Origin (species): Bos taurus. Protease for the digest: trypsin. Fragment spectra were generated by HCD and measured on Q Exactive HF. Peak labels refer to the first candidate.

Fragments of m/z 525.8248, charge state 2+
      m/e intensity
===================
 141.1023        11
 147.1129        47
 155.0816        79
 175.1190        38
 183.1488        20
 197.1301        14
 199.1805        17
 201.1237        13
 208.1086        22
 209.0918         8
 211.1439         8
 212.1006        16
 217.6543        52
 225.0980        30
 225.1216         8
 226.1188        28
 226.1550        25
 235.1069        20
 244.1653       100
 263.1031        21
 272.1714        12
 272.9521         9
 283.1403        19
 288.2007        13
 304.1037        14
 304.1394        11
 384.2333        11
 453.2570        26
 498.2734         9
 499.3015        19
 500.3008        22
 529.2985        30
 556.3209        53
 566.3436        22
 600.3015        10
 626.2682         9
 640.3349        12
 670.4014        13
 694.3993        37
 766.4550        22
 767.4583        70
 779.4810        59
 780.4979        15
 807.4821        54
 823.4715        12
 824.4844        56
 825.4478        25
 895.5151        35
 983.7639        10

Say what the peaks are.
147.1129 -> y1 +K | 244.1653 -> y2 +P | 453.2570 -> b5 | 566.3436 -> b6 +L | 694.3993 -> b7 +Q | 807.4821 -> b8 +L | 226.1550 -> y2-H2O | 226.1188 -> int(GAP)

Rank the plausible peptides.
RGAPALQLPK
ID confidence: 0.99
Next best: none in contention

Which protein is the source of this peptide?
Forkhead box protein K1 (FOXK1, F1MP14), residues 158 to 167.

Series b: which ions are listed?
b5, b6, b7 and b8.

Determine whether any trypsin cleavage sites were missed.
The sequence shows 1: after R1.